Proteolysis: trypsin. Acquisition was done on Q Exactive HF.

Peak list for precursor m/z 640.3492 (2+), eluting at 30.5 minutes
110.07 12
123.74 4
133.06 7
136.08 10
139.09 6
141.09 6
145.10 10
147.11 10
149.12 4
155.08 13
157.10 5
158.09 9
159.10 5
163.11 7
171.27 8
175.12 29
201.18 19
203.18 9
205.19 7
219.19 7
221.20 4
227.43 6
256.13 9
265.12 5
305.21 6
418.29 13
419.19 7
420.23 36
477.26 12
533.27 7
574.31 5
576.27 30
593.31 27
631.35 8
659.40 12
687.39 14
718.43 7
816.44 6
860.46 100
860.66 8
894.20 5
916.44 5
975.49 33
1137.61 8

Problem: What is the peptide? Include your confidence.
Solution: (+304.21)-DGPLPGTYR
Conf.: 90%

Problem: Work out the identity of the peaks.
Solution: 136.08: Imm-Y | 155.08: internal GP | 158.09: y1-NH3 | 175.12: y1 | 256.13: internal PGT | 419.19: internal PGTY | 420.23: b1 | 477.26: b2 | 574.31: b3 | 576.27: y5-NH3 | 593.31: y5 | 631.35: prec-H2O^2+ | 659.40: a4 | 687.39: b4 | 860.46: y8

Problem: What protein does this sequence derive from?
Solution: Carbonic anhydrase (CA2, A0A452EUD9), residues 81 to 89 (shared; other genes: 2).

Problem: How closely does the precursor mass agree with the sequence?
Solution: Expected m/z 640.3510; deviation -2.9 ppm.